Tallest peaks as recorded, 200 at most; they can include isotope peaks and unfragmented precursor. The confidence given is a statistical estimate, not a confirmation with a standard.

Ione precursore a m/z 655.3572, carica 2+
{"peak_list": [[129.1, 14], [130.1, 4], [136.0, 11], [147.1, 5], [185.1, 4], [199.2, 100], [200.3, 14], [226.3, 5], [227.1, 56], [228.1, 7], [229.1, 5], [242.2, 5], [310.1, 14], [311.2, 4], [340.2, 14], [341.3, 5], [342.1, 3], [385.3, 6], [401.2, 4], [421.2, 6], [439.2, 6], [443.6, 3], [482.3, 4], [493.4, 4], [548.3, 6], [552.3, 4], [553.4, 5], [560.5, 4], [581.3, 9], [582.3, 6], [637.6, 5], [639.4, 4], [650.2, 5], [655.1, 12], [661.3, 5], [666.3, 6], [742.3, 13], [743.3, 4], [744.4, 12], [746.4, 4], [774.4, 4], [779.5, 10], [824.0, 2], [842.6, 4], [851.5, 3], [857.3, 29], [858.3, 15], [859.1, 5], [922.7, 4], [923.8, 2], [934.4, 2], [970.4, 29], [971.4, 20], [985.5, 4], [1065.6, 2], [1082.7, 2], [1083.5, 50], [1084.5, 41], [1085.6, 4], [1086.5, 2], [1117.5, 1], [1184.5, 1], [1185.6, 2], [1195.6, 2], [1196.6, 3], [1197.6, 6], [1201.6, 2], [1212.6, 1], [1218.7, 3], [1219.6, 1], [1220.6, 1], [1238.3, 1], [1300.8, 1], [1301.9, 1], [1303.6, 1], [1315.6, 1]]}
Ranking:
1) IILLDCSLEYK (confidence 99%)
PTMs: none | Elemental formula: C60H100N12O18S | Share of listed intensity explained: 66% | Order not shown by the fragments: none
Fragment matches: y1 147.1 | y2 310.1 | y3 439.2 | y4 552.3 | y5 639.4 | y6 742.3 | y7 857.3 | y8 970.4 | y9 1083.5 | y10 1196.6 | b2 227.1 | b3 340.2 | y1-H2O 129.1 | y3-H2O 421.2 | a2 199.2 | Y immonium 136.0 | y6+i 743.3 | y7+i 858.3 | y8+i 971.4 | y9+i 1084.5

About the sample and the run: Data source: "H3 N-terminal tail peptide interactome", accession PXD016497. The sample under study is from Xenopus laevis. Conditions of this sample: material: egg extract; extract: biotinylated H3.3 N-terminal tail peptide pull-down, streptavidin beads. Cleaved with trypsin. Instrument: Orbitrap Fusion, HCD. Fragment m/z values are accurate only to about 0.5.